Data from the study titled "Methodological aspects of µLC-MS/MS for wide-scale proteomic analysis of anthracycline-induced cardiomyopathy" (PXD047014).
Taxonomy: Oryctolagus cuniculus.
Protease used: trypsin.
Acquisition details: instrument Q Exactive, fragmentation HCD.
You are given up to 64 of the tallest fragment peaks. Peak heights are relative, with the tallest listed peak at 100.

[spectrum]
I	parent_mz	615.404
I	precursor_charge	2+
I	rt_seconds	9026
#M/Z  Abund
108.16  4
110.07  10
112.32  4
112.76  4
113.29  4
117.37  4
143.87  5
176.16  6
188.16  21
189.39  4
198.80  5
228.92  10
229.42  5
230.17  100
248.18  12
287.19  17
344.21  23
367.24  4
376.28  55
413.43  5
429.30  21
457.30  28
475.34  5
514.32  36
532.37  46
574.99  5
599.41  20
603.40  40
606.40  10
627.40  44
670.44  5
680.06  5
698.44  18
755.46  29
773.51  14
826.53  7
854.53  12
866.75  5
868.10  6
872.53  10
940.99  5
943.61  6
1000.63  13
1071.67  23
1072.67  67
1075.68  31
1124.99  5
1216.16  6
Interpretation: [TMT6plex]-GGLGLAGVK[TMT6plex]
Match probability: 99%
Molecular formula: C50[13C]8H102N12[15N]2O14
Monoisotopic mass: 1228.7909 Da
Share of listed intensity explained: 65%
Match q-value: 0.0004
Measured neutral mass: 1228.793 Da
Order not shown by the fragments: none
Peak identities:
m/z 230.17: intact tag
m/z 287.19: b1
m/z 344.21: b2
m/z 376.28: y1
m/z 429.30: a3
m/z 457.30: b3
m/z 475.34: y2
m/z 514.32: b4
m/z 532.37: y3
m/z 599.41: a5
m/z 603.40: y4
m/z 606.40: prec-H2O 2+
m/z 627.40: b5
m/z 670.44: a6
m/z 698.44: b6
m/z 755.46: b7
m/z 773.51: y6
m/z 826.53: a8
m/z 854.53: b8
m/z 943.61: y8